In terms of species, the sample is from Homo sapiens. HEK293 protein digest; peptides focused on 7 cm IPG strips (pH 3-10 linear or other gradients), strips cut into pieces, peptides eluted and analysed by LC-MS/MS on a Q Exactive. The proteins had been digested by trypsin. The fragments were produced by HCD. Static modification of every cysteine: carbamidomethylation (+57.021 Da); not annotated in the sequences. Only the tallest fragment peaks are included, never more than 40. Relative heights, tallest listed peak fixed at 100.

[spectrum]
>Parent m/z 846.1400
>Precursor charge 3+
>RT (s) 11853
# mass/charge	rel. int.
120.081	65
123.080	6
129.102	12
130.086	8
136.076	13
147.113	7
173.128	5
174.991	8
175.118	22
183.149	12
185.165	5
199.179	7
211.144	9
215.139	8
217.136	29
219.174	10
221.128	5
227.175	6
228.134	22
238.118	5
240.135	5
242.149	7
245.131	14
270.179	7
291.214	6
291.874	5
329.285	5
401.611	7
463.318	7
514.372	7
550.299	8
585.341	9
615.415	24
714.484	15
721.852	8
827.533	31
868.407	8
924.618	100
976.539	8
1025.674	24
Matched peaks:
120.081	immonium F
175.118	y_1
183.149	int PL-28
199.179	int IL-28
211.144	int PL
215.139	int LT
217.136	a_2
227.175	int IL
228.134	int LN
245.131	b_2
514.372	y_4
585.341	b_5
615.415	y_5
714.484	y_6
924.618	y_8
1025.674	y_9
Candidates:
1. MILNLTQSSGFNGFTPLVTLLLR with an M+1 precursor - 0.85
2. MILNLTQSSGFN[+0.9840]GFTPLVTLLLR - 0.05
Calculated monoisotopic mass: 2534.3931 Da
Bond coverage: 8 of 22
Protein: E3 ubiquitin-protein ligase HUWE1 (HUWE1, Q7Z6Z7)
Organism: Homo sapiens
Precursor neutral mass: 2535.398 Da (M+1 peak)
Order not shown by the fragments: M1-I2, L3-L5, T6-F14, P16-L17